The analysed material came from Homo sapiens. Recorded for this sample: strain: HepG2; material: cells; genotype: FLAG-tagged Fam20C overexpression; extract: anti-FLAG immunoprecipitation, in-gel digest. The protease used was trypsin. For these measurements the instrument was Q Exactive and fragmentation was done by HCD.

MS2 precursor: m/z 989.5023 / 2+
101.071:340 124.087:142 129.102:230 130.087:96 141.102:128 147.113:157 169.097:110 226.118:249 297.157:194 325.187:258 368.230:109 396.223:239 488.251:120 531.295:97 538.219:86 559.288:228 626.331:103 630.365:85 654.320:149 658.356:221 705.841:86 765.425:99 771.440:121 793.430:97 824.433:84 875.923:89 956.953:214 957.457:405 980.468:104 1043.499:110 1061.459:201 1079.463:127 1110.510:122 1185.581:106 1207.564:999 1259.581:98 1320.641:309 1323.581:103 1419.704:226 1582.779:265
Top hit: APQVYVLPPPEEEMTKK, carrying a sodium ion in place of a proton (+21.982 Da) at an undetermined site (90%)
Measured neutral mass: 1976.990 Da
Identified fragments: imm(Q) 101.071; y1-H2O 129.102; y1-NH3 130.087; a2 141.102; y1 147.113; b2 169.097; int(PQ) 226.118; b3 297.157; int(PQV) 325.187; a4 368.230; b4 396.223; int(PQVY) 488.251; a5 531.295; b5 559.288; a6 630.365; b6 658.356; b7 771.440; y9 1110.510; y10 1207.564; y11 1320.641; y12 1419.704; y13 1582.779